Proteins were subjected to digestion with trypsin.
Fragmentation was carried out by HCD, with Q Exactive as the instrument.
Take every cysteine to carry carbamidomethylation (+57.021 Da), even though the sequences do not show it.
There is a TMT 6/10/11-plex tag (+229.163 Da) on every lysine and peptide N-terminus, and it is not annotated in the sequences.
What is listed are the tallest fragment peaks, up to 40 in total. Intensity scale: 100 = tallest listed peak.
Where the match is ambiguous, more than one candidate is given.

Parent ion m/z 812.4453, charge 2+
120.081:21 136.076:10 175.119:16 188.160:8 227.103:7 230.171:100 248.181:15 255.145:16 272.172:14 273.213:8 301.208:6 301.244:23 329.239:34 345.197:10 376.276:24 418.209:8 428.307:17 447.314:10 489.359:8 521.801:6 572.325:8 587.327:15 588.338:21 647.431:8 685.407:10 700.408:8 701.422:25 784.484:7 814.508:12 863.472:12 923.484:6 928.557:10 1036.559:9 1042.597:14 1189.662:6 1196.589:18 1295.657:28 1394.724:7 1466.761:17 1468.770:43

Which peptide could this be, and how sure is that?
VVCLLNNFYPR
Certainty: very high

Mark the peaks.
120.081  imm. F
136.076  imm. Y
175.119  y1
230.171  tag ion
255.145  y2-NH3
272.172  y2
301.244  a1
329.239  b1
418.209  y3-NH3
428.307  b2
588.338  b3
701.422  b4
814.508  b5
928.557  b6
1036.559  y8
1042.597  b7
1189.662  b8
1196.589  y9
1295.657  y10

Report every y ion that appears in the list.
y1, y2, y8, y9 and y10.

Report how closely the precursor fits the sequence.
Theoretical m/z 812.4476; mass error -2.8 ppm.

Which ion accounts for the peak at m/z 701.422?
The peak at m/z 701.422 is b4: the first 4 residues (VVCL), charge 1+.

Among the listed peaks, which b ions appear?
b1, b2, b3, b4, b5, b6, b7 and b8.